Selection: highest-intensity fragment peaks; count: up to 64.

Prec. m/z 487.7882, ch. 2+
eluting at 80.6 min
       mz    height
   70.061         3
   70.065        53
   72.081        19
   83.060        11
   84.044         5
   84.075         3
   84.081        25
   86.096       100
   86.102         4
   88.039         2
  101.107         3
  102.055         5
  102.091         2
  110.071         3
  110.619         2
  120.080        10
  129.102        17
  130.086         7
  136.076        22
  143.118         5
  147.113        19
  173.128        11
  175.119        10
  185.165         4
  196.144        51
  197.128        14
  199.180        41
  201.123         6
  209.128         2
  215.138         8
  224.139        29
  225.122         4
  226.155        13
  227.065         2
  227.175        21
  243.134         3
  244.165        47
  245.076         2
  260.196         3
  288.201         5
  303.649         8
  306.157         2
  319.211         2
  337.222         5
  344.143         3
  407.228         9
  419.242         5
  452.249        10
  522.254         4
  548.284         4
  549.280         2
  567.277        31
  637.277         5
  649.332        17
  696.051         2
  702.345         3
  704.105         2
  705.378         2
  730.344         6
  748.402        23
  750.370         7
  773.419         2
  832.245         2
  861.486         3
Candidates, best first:
1. LLVTELMR (confidence 99%)
Elemental formula: C43H79N11O12S | Calculated mass: 973.5630 Da | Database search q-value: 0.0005 | From protein: HAUS augmin-like complex subunit 4 (HAUS4, Q9H6D7) | Precursor neutral mass: 973.562 Da | Residues whose order the peaks leave open: none
Explained peaks: 175.119 -> y1 +R, 306.157 -> y2 +M, 419.242 -> y3 +L, 548.284 -> y4 +E, 649.332 -> y5 +T, 748.402 -> y6 +V, 861.486 -> y7 +L, 227.175 -> b2 +LL, 199.180 -> a2, 72.081 -> V immonium, 84.044 -> E-H2O immonium, 86.096 -> L/I immonium, 102.055 -> E immonium

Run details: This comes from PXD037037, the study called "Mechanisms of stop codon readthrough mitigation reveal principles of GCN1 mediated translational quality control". Species listed for the study: Caenorhabditis elegans and Homo sapiens. Enzyme used for proteolysis: trypsin. These are HCD spectra acquired on Q Exactive HF.